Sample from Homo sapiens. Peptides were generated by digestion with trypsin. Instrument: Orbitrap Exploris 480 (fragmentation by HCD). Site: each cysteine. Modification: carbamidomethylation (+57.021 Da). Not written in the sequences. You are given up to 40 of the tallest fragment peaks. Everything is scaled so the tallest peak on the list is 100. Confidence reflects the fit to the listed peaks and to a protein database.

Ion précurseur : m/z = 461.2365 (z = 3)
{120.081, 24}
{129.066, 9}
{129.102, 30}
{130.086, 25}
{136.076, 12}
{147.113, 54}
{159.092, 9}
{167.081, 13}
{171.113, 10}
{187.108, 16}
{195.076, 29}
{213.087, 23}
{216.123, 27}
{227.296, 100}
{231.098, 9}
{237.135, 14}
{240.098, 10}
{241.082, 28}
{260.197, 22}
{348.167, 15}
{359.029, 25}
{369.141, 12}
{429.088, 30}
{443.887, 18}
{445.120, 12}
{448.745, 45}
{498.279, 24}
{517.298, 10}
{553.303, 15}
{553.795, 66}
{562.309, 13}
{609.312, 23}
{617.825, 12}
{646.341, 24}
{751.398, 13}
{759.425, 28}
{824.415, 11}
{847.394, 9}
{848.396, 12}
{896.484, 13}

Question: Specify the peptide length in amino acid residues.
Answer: The peptide has 11 residues.

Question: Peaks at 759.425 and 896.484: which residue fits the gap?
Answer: The spacing of 137.059 matches histidine (H), whose residue mass is 137.059.

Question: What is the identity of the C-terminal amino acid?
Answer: K, lysine.

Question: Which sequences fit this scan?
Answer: EEQVHLEQEIK
Estimated confidence: confident

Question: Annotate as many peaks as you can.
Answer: y1-H2O 129.102, y1-NH3 130.086, y1 147.113, a2 231.098, int(VH) 237.135, b2-H2O 241.082, y2 260.197, b3-H2O 369.141, y7++ 448.745, y8++ 498.279, y4 517.298, y9-H2O++ 553.303, y9-NH3++ 553.795, y9++ 562.309, y10-H2O++ 617.825, y5 646.341, y6 759.425, b7-H2O 847.394, y7 896.484

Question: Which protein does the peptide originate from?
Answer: Macrophage scavenger receptor types I and II (MSR1, P21757), residues 231 to 241.

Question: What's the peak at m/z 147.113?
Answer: m/z 147.113 is due to y1, that is, the last residue (K), charge 1+.

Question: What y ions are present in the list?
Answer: y1, y2, y4, y5, y6, y7, y8 and y9.